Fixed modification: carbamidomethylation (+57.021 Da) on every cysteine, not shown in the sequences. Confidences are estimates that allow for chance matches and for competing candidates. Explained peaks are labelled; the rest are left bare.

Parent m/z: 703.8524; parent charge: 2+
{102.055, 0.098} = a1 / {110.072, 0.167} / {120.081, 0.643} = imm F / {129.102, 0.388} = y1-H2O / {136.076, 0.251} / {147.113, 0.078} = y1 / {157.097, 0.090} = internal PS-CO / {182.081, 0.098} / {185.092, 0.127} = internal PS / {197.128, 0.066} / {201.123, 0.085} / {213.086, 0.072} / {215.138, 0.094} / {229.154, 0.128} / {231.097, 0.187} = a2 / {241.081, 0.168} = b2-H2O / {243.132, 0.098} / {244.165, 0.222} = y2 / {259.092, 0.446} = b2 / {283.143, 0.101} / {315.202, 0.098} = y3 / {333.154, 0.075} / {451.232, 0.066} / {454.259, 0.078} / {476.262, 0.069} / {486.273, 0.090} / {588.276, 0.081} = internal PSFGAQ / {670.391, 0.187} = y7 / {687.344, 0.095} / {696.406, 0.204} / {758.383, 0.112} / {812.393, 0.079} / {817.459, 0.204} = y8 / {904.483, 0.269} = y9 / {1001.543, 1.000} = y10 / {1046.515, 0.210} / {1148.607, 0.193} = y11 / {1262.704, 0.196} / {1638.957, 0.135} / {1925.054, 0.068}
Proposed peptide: EEFPSFGAQVAPK - confident, 99%
Precursor mass error: +1.8 ppm | Taxon: Mus musculus | Precursor neutral mass: 1405.690 Da | Order not fixed by the main ion series: G7-V10

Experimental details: The sample was prepared from Mus musculus. Note that the peptides were measured with no protease digestion. Mass spectrometer used: Q Exactive.